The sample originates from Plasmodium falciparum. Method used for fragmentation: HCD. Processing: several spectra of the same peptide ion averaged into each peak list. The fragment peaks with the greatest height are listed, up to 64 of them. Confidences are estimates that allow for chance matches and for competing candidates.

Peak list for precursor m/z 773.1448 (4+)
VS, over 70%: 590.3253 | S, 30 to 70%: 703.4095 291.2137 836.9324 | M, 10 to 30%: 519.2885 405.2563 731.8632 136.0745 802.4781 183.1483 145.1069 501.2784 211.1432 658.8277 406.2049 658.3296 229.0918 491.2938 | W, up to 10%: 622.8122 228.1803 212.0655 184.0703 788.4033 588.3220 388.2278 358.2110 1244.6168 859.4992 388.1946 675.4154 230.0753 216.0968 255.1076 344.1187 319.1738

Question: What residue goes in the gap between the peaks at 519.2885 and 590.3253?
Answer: Delta = 71.0368; match: alanine (A) (residue mass 71.0371).

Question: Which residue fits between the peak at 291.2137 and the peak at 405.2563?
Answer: Observed difference: 114.0426. Matching residue: asparagine (N). Residue mass: 114.0429.

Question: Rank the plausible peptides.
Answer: [+144.1021]-SSSLALVGTNNNDPIFAYC[+57.0215]EK[+144.1021]DNK[+144.1021]
Certainty: secure

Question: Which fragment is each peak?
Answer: 291.2137 -> y1; 405.2563 -> y2; 1244.6168 -> y7; 622.8122 -> y7++; 658.3296 -> y8++; 731.8632 -> y9++; 788.4033 -> y10++; 836.9324 -> y11++; 319.1738 -> b2; 406.2049 -> b3; 519.2885 -> b4; 590.3253 -> b5; 703.4095 -> b6; 802.4781 -> b7; 859.4992 -> b8; 388.2278 -> y2-NH3; 388.1946 -> b3-H2O; 501.2784 -> b4-H2O; 491.2938 -> a4; 675.4154 -> a6; 183.1483 -> internal-PI-CO; 211.1432 -> internal-PI; 216.0968 -> internal-TN; 229.0918 -> internal-NN; 230.0753 -> internal-ND; 344.1187 -> internal-NND; 358.2110 -> internal-PIF; 136.0745 -> immonium Y; 145.1069 -> whole tag; 658.8277 -> y8++ iso1